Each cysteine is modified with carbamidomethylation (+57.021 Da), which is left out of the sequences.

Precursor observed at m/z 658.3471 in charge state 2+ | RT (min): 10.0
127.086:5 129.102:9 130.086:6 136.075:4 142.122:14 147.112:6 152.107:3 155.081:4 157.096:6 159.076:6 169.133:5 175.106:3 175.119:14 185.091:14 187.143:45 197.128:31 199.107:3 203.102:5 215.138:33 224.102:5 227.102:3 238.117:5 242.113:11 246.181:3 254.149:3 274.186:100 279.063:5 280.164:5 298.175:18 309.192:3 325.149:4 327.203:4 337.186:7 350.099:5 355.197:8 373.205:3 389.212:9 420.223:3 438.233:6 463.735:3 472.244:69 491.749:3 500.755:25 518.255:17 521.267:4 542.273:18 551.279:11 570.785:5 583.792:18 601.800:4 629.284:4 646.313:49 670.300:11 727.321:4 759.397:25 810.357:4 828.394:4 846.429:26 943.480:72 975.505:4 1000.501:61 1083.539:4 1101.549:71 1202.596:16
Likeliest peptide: ITTGPSLQEDVR, probability 0.99
Theoretical neutral mass: 1314.6779 Da; Error: +1.3 ppm; Protein match: RNA-binding region RNP-1 domain-containing protein (DDB_G0285361, Q54NB4); Protein positions: 313-324; Precursor neutral mass: 1314.680 Da; Stretches of unproven order: none
Ion assignments: y1 at 175.119, y2 at 274.186, y3 at 389.212, y4 at 518.255, y5 at 646.313, y6 at 759.397, y7 at 846.429, y8 at 943.480, y8^2 at 472.244, y9 at 1000.501, y9^2 at 500.755, y10 at 1101.549, y10^2 at 551.279, y11 at 1202.596, y11^2 at 601.800, b2 at 215.138, b4 at 373.205, y5-17 at 629.284, y8-17^2 at 463.735, y9-18^2 at 491.749, y10-18 at 1083.539, y10-18^2 at 542.273, b2-18 at 197.128, b3-18 at 298.175, b4-18 at 355.197, a2 at 187.143, int GP-28 at 127.086, int GP at 155.081, int PS-28 at 157.096, int TG at 159.076, int TT-28 at 175.106, int PS at 185.091, int TT at 203.102, int GPS-18 at 224.102, int GPS at 242.113, int PSLQED at 670.300

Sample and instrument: The study's record names Dictyostelium discoideum and Salmonella enterica subsp. enterica serovar Typhimurium str. 14028S. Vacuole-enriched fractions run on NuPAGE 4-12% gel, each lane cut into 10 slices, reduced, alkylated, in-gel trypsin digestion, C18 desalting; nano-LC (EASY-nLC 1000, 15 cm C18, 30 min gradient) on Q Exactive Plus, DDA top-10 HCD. The sample: fraction: gel slice 7. Cleaved with trypsin. Fragmentation technique: HCD.